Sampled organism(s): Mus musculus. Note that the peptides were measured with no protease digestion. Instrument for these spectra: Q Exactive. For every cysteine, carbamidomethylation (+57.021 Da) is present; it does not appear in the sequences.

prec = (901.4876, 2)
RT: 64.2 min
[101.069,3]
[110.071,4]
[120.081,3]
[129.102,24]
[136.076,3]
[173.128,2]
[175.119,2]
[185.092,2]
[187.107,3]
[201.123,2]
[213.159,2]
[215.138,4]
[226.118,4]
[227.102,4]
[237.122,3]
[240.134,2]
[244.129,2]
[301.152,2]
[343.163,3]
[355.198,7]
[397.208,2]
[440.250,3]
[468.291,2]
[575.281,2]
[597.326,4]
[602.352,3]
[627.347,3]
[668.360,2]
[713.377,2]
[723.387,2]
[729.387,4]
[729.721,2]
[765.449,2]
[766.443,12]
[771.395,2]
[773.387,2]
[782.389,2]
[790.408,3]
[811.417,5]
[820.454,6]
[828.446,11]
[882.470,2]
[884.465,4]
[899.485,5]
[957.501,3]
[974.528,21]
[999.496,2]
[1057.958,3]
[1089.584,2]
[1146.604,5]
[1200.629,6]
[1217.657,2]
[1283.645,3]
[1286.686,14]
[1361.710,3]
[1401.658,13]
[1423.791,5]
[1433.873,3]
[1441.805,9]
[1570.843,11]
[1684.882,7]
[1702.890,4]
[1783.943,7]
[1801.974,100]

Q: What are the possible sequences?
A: KLAQGEYIAPEKIENV
Assignment confidence: 99%
Other contenders: nothing close

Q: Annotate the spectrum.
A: {"Imm-Q": 101.069, "Imm-Y": 136.076, "y3-18": 343.163, "int PEK": 355.198, "int PEKIE": 597.326, "y5": 602.352, "b6": 627.347, "y6-18": 713.377, "b7-17": 773.387, "b7": 790.408, "y7-17": 811.417, "y7": 828.446, "y8": 899.485, "b9-17": 957.501, "b9": 974.528, "b11": 1200.629, "y12": 1361.710, "b13-18": 1423.791, "b13": 1441.805, "b14": 1570.843, "b15": 1684.882, "precursor": 1801.974}